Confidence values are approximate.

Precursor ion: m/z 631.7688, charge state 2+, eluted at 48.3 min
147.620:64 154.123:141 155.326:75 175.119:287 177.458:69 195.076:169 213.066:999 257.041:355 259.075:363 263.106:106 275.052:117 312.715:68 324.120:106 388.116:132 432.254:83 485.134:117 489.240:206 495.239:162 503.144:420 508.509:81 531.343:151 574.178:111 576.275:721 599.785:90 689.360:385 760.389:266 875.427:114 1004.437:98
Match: (pyro)-QM(ox)EDALSGQER
Posterior probability: 99%
Other contenders: none in contention
Modifications: cyclisation to pyroglutamate on the N-terminus and oxidation on M2 | Formula: C49H79N15O22S | Calculated monoisotopic mass: 1261.5245 Da | Bonds covered: 7 of 10 | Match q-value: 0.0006 | Protein: Uncharacterized protein (CHLRE_06g261400v5, A0A2K3DMP2) | Location: 1145-1155
Matched peaks:
| m/z | ion |
|---|---|
| 175.119 | y1 |
| 195.076 | b2-CH4SO |
| 259.075 | b2 |
| 324.120 | b3-CH4SO |
| 388.116 | b3 |
| 485.134 | b4-H2O |
| 489.240 | y4 |
| 503.144 | b4 |
| 574.178 | b5 |
| 576.275 | y5 |
| 689.360 | y6 |
| 760.389 | y7 |
| 875.427 | y8 |

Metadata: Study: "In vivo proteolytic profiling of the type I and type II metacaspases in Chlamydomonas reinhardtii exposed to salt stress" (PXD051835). Taxonomy: Chlamydomonas reinhardtii. Cell lysis, protein N-termini and lysines butyrylated with light (wild type) or heavy 13C4 (mutant) NHS-butyrate, 1:1 mixing, ArgC-like trypsin digestion, SCX N-terminal peptide enrichment, methionine oxidation; nanoLC C18, Q Exactive HF DDA top-8. Protease used: trypsin. Measured on Q Exactive HF.